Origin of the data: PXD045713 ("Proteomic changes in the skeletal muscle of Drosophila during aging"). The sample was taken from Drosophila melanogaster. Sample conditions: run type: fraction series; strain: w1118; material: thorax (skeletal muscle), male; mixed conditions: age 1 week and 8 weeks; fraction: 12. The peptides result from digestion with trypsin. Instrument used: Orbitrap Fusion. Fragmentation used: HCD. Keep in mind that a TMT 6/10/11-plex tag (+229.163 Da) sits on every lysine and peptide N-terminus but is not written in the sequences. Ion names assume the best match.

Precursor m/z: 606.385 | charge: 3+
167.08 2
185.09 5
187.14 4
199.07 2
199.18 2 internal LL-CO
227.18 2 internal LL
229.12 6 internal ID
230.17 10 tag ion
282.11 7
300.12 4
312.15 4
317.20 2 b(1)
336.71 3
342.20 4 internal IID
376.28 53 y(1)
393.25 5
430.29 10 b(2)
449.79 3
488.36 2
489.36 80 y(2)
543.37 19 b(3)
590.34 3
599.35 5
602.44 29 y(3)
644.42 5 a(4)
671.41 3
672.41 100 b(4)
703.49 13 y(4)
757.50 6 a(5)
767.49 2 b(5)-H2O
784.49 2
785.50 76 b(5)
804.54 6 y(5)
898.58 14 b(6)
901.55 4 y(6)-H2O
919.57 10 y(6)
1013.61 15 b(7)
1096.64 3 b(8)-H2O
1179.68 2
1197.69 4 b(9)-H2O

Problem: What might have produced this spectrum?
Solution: SLLEIIDTTLLK
How sure: confident

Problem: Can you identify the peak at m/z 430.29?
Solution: m/z 430.29 corresponds to b(2), i.e. the first 2 residues (SL), charge 1+.

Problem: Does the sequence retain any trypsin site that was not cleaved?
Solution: None were missed.